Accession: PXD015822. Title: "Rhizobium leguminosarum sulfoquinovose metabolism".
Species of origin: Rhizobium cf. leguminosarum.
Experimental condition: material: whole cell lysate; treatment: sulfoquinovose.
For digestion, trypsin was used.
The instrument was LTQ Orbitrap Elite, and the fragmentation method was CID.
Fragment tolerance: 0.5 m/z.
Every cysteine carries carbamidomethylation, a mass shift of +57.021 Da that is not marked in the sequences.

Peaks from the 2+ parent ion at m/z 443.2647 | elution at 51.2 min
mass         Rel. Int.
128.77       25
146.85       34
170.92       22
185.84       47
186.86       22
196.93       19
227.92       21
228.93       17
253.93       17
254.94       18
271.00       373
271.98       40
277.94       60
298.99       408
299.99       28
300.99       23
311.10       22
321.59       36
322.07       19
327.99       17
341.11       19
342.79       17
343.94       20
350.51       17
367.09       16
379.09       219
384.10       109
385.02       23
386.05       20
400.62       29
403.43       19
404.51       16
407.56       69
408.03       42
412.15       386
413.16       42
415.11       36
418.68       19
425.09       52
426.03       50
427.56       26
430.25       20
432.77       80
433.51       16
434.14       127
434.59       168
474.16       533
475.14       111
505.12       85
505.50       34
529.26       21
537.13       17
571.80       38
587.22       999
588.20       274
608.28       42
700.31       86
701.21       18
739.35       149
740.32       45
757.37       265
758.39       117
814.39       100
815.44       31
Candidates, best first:
1. AGGLLPVMK 0.99
Elemental formula: C40H72N10O10S; Matched intensity: 68%; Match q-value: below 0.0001; Neutral mass: 884.515 Da; Order taken from the database: P6-V7
Interpreted peaks: b3 = 185.84 | y2 = 277.94 | b4 = 298.99 | y7²⁺ = 379.09 | b5 = 412.15 | b5 iso1 = 413.16 | p-H2O²⁺ = 434.14 | y4 = 474.16 | y4 iso1 = 475.14 | y5 = 587.22 | y5 iso1 = 588.20 | b7 = 608.28 | y6 = 700.31 | y6 iso1 = 701.21 | b8 = 739.35 | y7 = 757.37 | y7 iso1 = 758.39 | y8 = 814.39 | y8 iso1 = 815.44